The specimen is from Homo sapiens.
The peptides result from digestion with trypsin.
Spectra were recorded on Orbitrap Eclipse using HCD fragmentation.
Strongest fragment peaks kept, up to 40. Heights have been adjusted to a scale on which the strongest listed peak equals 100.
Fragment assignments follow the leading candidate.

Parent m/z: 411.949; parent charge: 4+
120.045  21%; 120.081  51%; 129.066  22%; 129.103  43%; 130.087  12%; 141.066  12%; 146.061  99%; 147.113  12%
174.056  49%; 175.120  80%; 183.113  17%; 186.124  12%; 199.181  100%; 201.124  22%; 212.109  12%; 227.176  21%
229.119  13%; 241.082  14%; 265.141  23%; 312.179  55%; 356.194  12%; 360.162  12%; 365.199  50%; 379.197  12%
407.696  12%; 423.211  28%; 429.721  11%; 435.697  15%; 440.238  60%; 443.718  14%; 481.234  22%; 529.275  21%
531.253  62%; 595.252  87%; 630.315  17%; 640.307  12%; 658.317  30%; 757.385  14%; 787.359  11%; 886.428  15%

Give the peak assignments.
175.120 -> y(1), 312.179 -> y(2), 440.238 -> y(3), 630.315 -> y(4), 529.275 -> b(4), 265.141 -> b(4)^2, 658.317 -> b(5), 757.385 -> b(6), 379.197 -> b(6)^2, 886.428 -> b(7), 443.718 -> b(7)^2, 423.211 -> y(3)-NH3, 212.109 -> y(3)-NH3^2, 435.697 -> y(6)-H2O^2, 640.307 -> b(5)-H2O, 407.696 -> precursor-NH3^4

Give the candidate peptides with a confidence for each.
RKEDEVEEW[Trp->Kynurenin]QHR, 90%

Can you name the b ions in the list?
b4, b5, b6 and b7.

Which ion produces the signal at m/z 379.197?
You are looking at b(6)^2 at m/z 379.197, which corresponds to the first 6 residues (RKEDEV), charge 2+.